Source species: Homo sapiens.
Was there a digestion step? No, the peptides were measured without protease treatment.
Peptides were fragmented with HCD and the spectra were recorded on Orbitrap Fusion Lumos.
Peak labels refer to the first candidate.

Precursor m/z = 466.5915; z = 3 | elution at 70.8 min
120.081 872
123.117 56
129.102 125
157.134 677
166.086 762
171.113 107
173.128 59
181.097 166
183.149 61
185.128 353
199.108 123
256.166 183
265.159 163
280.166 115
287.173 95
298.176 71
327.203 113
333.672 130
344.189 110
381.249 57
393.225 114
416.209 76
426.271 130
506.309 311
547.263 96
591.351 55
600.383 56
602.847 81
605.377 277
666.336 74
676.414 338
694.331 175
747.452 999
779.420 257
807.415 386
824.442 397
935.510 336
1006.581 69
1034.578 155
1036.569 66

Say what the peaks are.
y1+ +F 166.09; y5+ 591.35; b5+ 547.26; b6+ +F 694.33; b7+ +I 807.42; b8+ +K 935.51; y5-H2O++ 287.17; a6+ 666.34; a7+ 779.42; internal PTV-H2O 280.17; internal PTV 298.18; internal KPT 327.20; internal KPTV 426.27; immonium F 120.08

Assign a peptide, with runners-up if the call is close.
  GERGFFIKPTVF	99%

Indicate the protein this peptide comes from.
Aldehyde dehydrogenase X, mitochondrial (ALDH1B1, P30837), residues 392 to 403.

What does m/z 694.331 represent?
m/z 694.331 represents b6+, namely the first 6 residues (GERGFF), charge 1+.

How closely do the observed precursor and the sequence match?
The m/z should be 466.5907 in theory, so the error is +1.7 ppm.

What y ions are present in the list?
y1 and y5.